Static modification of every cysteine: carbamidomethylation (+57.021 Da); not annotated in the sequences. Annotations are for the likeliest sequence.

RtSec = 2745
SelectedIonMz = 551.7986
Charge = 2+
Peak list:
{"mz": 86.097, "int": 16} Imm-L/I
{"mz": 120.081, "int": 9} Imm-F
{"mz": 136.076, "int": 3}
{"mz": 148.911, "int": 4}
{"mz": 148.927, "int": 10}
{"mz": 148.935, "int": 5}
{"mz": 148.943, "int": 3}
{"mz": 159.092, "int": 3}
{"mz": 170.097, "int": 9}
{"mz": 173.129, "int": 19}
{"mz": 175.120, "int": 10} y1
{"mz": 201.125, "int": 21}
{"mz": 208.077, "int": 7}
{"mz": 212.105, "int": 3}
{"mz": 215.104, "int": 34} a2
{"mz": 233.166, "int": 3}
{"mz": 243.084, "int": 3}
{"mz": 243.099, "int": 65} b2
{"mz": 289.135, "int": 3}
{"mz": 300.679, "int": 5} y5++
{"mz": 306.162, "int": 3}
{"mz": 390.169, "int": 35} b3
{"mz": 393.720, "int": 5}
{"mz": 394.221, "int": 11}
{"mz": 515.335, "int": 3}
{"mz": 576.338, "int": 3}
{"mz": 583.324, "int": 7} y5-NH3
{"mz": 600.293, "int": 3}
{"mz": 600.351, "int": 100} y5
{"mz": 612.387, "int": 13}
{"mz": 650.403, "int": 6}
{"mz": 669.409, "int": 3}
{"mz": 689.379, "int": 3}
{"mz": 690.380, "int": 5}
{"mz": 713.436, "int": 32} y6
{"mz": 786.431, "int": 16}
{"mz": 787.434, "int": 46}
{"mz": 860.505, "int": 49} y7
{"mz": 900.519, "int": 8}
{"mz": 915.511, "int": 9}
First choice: (+26)-SEFIPTNLR
Posterior probability: 0.70
Lower-ranked matches: none close

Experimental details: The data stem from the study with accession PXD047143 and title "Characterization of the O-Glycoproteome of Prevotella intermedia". Sample origin: Prevotella intermedia ATCC 25611 = DSM 20706. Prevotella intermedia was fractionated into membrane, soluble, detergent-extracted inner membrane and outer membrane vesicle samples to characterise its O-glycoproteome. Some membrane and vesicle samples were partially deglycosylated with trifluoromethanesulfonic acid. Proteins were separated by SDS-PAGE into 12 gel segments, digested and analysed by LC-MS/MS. Experimental condition: strain: ATCC 25611. Cleaved with trypsin. Instrument | Orbitrap Fusion Lumos.